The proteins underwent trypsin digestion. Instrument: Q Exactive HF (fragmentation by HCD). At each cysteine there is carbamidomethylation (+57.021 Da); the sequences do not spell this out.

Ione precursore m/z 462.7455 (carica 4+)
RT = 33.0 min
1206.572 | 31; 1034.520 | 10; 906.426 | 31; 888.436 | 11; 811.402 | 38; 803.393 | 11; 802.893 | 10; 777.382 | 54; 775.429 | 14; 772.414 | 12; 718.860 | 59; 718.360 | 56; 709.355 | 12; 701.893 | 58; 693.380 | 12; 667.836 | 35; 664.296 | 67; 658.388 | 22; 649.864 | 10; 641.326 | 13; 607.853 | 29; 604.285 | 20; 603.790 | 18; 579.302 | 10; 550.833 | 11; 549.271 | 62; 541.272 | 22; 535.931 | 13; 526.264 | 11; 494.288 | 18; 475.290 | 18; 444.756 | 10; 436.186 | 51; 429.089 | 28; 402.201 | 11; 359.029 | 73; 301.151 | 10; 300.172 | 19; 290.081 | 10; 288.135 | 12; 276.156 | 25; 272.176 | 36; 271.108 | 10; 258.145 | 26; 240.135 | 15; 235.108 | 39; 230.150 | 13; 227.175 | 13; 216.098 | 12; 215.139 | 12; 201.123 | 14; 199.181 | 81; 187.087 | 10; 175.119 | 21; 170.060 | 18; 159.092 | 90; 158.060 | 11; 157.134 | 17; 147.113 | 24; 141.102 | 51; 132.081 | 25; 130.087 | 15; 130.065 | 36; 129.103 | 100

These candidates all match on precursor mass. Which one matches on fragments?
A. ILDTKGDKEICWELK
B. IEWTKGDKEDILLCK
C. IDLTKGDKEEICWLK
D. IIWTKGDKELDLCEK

Answer: D, IIWTKGDKELDLCEK. Matches among the b and y ions: 4 for A, 1 for B, 1 for C and 15 for D.

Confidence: 0.99
What each peak is: y1-H2O at 129.103, imm W at 159.092, a2 at 199.181, y5 at 664.296, y4 at 549.271, y12 2+ 13C at 718.860, y12 2+ at 718.360, y6 at 777.382, y3 at 436.186, y13 2+ at 811.402, int(IW-CO) at 272.176, y11 2+ at 667.836, y10 at 1206.572, y7 at 906.426, y2-H2O at 258.145, y2 at 276.156, y1 at 147.113, y13 3+ at 541.272, int(IW) at 300.172, y10 2+ at 603.790, y1-NH3 at 130.087, int(TK) at 230.150, b2 at 227.175, y12-H2O 2+ at 709.355, int(WT) at 288.135, int(TKGD) at 402.201, y13-NH3 2+ 13C at 803.393, int(KGD) at 301.151, int(CE) at 290.081, y13-NH3 2+ at 802.893, y8 at 1034.520